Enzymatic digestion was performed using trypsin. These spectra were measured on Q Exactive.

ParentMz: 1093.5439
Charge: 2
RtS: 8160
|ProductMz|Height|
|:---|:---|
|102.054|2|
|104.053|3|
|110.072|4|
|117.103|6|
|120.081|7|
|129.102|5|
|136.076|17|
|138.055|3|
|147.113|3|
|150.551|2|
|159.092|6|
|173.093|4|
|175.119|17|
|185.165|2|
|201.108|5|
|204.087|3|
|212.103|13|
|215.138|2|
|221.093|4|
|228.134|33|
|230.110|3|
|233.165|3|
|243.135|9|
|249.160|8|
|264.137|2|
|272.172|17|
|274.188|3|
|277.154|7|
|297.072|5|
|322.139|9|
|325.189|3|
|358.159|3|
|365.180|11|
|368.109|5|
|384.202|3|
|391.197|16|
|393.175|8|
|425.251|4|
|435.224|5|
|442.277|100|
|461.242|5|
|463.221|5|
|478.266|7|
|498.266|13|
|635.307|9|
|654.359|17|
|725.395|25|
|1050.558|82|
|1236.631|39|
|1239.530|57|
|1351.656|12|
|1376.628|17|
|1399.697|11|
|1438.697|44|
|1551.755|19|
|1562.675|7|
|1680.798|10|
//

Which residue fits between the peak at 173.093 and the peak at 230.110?
The peaks are 57.017 apart, matching glycine (G) with residue mass 57.021.

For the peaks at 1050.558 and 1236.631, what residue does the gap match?
Observed difference: 186.073. Matching residue: tryptophan (W). Residue mass: 186.079.

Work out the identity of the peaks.
175.119 y1+ +R, 274.188 y2+ +V, 442.277 y4+ +PA, 654.359 y6+ +PD, 725.395 y7+ +A, 1050.558 y10+ +PEV, 1236.631 y11+ +W, 1351.656 y12+ +D, 1438.697 y13+ +S, 1551.755 y14+ +L, 1680.798 y15+ +E, 173.093 b2+ +AT, 230.110 b3+ +G, 393.175 b4+ +Y, 635.307 b6+ +LE, 425.251 y4-NH3+, 212.103 b3-H2O+, 365.180 a4+, 215.138 int LE-CO, 221.093 int GY, 243.135 int LE, 249.160 int YL-CO, 277.154 int YL, 322.139 int TGY, 435.224 int TGYL, 463.221 int GYLE, 102.054 immonium E, 136.076 immonium Y, 159.092 immonium W

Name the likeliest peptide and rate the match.
1) ATGYLELSDWPEVAPDPAVR	99%

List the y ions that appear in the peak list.
y1, y2, y4, y6, y7, y10, y11, y12, y13, y14 and y15.